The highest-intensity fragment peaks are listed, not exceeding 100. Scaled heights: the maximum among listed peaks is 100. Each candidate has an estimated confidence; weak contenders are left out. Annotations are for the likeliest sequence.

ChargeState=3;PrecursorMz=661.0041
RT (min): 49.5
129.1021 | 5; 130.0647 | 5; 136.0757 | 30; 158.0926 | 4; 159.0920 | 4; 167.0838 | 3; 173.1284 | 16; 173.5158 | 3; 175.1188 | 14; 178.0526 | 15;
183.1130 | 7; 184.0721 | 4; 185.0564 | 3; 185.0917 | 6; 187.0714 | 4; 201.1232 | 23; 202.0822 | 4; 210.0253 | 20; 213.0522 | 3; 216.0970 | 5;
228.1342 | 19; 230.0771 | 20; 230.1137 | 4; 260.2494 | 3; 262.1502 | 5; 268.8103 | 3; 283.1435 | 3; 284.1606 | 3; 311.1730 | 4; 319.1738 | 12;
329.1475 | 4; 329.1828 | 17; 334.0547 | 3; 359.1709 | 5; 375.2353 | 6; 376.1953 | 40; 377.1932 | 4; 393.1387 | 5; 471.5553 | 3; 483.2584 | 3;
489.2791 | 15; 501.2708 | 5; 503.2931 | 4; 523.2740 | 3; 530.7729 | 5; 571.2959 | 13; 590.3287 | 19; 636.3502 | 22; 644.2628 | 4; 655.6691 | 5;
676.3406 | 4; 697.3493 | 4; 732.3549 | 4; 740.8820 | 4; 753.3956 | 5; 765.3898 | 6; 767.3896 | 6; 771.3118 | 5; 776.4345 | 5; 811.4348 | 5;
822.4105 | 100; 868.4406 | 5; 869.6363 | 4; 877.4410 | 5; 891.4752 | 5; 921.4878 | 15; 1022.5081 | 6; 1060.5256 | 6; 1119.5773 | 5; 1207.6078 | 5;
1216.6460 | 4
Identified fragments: 175.12 y1+; 262.15 y2+; 319.17 y3+; 376.20 y4+; 489.28 y5+; 636.35 y6+; 765.39 y7+; 822.41 y8+; 921.49 y9+; 1207.61 y12+; 697.35 y14++; 740.88 y15++; 877.44 y18++; 228.13 b3+; 329.18 b4+; 501.27 b6+; 1060.53 b12+; 158.09 y1-NH3+; 359.17 y4-NH3+; 732.35 y15-NH3++; 767.39 y16-H2O++; 868.44 y18-H2O++; 311.17 b4-H2O+; 483.26 b6-H2O+; 173.13 int(VT-CO); 183.11 int(VT-H2O); 184.07 int(GGS-H2O); 187.07 int(GE); 201.12 int(VT); 202.08 int(GGS); 216.10 int(NT)
Suggested sequence: GAVTTASSVANTVGEFLGGSR (99%)
PTMs: none | Monoisotopic mass: 1979.9912 Da | Explained intensity: 60% | Bond coverage: 14 of 20 | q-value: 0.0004 | Protein match: cAMP-inducible prespore protein D7 (D7, P54682) | Residues: 240-260 | Organism: Dictyostelium discoideum | Observed mass: 1979.990 Da | Residues the ladder does not order: G1-V3, T5-A6, S8-V9, A10-T12

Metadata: Sample organism: Dictyostelium discoideum. Sample conditions: strain: AX3; genotype: wild type; treatment: immunoprecipitation with anti-O-Ser-fucose antibody; extract: anti-FOS immunoprecipitate. For digestion, trypsin was used. For these measurements the instrument was Q Exactive Plus and fragmentation was done by HCD.